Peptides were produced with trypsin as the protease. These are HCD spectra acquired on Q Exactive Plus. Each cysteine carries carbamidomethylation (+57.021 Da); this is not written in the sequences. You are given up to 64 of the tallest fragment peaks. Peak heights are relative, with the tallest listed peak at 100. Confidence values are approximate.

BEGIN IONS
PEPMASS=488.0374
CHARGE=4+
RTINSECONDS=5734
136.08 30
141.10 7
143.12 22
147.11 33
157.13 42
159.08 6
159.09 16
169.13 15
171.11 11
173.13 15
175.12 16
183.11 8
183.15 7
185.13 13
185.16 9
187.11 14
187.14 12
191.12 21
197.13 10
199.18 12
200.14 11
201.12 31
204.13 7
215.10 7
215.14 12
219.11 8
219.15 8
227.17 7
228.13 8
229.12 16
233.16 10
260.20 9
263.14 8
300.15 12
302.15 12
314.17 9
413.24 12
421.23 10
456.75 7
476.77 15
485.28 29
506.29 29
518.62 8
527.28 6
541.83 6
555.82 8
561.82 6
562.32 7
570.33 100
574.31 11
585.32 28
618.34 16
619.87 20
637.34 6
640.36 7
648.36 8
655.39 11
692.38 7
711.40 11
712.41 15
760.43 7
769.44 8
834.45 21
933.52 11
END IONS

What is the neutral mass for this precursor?
Multiplying (m/z − 1.00728) by 4 gives a neutral mass of 1948.120 Da.

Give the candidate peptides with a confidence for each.
AIDLLNAVGIPNAERRVK (99%)

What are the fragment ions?
147.11	y1+
485.28	y8++
541.83	y9++
570.33	y10++
619.87	y11++
655.39	y12++
712.41	y13++
185.13	b2+
300.15	b3+
413.24	b4+
640.36	b6+
711.40	b7+
476.77	y8-NH3++
561.82	y10-NH3++
760.43	y14-NH3++
157.13	a2+
228.13	int AVG
562.32	y10-NH3++ 13C

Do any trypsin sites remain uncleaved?
Missed sites: 2, after R15 and R16.

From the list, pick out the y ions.
y1, y8, y9, y10, y11, y12 and y13.

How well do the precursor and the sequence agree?
Calc. m/z 488.0377, error -0.7 ppm.

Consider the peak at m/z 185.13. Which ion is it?
m/z 185.13 corresponds to b2+, i.e. the first 2 residues (AI), charge 1+.